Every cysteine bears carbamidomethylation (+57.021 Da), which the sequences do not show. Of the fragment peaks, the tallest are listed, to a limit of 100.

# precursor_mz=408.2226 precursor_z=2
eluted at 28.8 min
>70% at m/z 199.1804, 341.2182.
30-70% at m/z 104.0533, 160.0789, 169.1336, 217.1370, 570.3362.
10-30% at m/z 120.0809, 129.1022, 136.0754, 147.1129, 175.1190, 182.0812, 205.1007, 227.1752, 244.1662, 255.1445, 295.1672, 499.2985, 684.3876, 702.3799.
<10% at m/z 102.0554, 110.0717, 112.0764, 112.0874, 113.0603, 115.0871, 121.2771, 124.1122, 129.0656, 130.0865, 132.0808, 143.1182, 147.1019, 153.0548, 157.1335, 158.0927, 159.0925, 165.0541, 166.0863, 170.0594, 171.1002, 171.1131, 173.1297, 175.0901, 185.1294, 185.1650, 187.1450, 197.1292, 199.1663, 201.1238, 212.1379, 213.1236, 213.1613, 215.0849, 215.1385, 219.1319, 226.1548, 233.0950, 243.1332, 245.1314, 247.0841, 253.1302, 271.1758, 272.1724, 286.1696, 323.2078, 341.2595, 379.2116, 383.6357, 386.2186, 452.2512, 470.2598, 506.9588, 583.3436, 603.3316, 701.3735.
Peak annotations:
102.0554	imm. E
104.0533	imm. M
129.1022	y1-H2O
130.0865	y1-NH3
147.1129	y1
205.1007	a2
215.0849	b2-H2O
226.1548	y2-H2O
233.0950	b2
244.1662	y2
323.2078	y3-H2O
341.2182	y3
452.2512	y4-H2O
470.2598	y4
583.3436	y5
684.3876	y6
First choice: MTLEPPK
Estimated confidence: very high
Other possibilities: none found
PTMs: none; Molecular formula: C36H62N8O11S; Share of listed intensity explained: 28%; Backbone bonds with an ion: 6 of 6; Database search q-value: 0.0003; Organism: Chlamydomonas reinhardtii

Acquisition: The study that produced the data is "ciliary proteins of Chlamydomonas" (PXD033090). Biological source: Chlamydomonas reinhardtii. The study asks how different transition zone proteins control the protein composition of cilia in Chlamydomonas reinhardtii. Cilia were isolated from wild type and three transition zone mutants (tctn1, cep290, nphp4) and profiled by label-free proteomics. Recorded for this sample: strain: 21gr (CC-1690, mt+); genotype: wild type; material: cilia. Cleavage enzyme: trypsin. MS/MS on Q Exactive HF, fragmentation by HCD.